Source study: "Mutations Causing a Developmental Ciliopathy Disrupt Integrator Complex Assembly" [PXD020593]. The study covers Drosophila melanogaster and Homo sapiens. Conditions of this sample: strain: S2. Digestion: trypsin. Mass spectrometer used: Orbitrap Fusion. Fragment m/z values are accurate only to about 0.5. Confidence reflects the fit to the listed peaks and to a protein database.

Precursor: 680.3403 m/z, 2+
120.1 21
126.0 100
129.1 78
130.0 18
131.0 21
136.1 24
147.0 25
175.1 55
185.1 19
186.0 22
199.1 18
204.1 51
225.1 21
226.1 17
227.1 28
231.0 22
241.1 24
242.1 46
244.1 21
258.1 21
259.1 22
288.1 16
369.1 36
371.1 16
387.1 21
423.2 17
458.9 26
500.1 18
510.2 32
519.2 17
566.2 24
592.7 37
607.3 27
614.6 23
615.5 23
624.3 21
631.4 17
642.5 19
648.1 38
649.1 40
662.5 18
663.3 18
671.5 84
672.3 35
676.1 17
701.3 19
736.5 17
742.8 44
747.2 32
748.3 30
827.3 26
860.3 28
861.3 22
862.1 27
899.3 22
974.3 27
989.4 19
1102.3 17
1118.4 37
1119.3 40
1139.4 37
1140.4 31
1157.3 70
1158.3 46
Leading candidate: LQEEIVETNER
ID confidence: firm
Other candidates: -
Mods: none | Theoretical neutral mass: 1358.6678 Da | Bonds covered: 7 of 10 | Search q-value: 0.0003 | Source protein: LOBE (PRAS40, Q7JXA2) | Position in protein: 211-221 | Organism: Drosophila melanogaster | Residues whose order the peaks leave open: L1-Q2, T8-E10
Annotation: y1 (175.1) | y4 (519.2) | y5 (648.1) | y6 (747.2) | y7 (860.3) | y8 (989.4) | y9 (1118.4) | b2 (242.1) | b3 (371.1) | b4 (500.1) | b2-NH3 (225.1) | p-H2O 2+ (671.5)